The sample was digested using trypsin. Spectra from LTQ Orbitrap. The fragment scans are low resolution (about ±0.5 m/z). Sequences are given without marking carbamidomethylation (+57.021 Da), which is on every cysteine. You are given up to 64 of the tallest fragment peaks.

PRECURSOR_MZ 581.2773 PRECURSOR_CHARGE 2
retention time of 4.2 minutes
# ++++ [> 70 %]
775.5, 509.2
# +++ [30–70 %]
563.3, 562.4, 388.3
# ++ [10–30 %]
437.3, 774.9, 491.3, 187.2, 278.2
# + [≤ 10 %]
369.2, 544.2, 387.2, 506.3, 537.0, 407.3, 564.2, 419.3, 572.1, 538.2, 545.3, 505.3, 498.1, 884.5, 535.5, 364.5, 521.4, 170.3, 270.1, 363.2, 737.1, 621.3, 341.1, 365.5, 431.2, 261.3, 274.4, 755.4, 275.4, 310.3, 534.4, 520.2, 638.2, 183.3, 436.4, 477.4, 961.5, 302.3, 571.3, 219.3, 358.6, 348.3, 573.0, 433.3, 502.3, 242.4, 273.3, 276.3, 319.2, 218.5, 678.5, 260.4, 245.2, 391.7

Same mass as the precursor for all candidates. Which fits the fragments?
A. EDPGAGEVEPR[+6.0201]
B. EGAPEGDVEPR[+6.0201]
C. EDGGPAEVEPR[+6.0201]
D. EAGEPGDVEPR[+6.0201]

The answer is D.

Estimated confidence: secure
Ions assigned: 261.3 y2-NH3 | 278.2 y2 | 369.2 b4-H2O | 387.2 b4 | 388.3 y7++ | 407.3 y3 | 506.3 y4 | 621.3 y5 | 755.4 b8 | 775.5 y7 | 884.5 b9